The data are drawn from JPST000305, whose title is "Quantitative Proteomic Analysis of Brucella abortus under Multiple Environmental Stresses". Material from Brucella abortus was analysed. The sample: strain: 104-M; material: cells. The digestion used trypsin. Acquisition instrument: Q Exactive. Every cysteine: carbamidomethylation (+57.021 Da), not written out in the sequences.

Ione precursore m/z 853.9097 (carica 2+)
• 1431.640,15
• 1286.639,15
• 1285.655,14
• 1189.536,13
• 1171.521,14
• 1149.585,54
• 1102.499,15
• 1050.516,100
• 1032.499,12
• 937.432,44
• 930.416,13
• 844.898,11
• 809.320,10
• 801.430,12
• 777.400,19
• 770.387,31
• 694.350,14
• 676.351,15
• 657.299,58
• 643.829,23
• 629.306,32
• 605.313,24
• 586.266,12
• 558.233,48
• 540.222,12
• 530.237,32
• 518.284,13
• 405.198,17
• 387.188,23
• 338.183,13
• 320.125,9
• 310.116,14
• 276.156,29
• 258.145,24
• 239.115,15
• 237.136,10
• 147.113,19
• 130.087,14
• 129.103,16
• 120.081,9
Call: FGDTHVLCTASLEEK (very strong, 99%)
Mods: only the fixed ones
Molecular formula: C73H115N19O26S
Calculated mass: 1705.7981 Da
Error: +3.9 ppm
Intensity explained: 93%
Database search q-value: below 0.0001
Protein: Ribonuclease PH (rph, Q57FK3)
Protein positions: 32-46
Protein's organism: Brucella abortus
Neutral mass: 1705.805 Da
Fragment assignments: F immonium = 120.081, y1-H2O = 129.103, y1-NH3 = 130.087, y1 = 147.113, internal HV = 237.136, internal TH = 239.115, y2-H2O = 258.145, y2 = 276.156, b3 = 320.125, internal THV = 338.183, y3-H2O = 387.188, y3 = 405.198, y4 = 518.284, a5 = 530.237, b5-H2O = 540.222, b5 = 558.233, b11-H2O++ = 586.266, y5 = 605.313, a6 = 629.306, y11++ = 643.829, b6 = 657.299, y6 = 676.351, y12++ = 694.350, b7 = 770.387, y7 = 777.400, prec-H2O++ = 844.898, b8 = 930.416, y8 = 937.432, y9-H2O = 1032.499, y9 = 1050.516, b10 = 1102.499, y10 = 1149.585, b11-H2O = 1171.521, b11 = 1189.536, y11 = 1286.639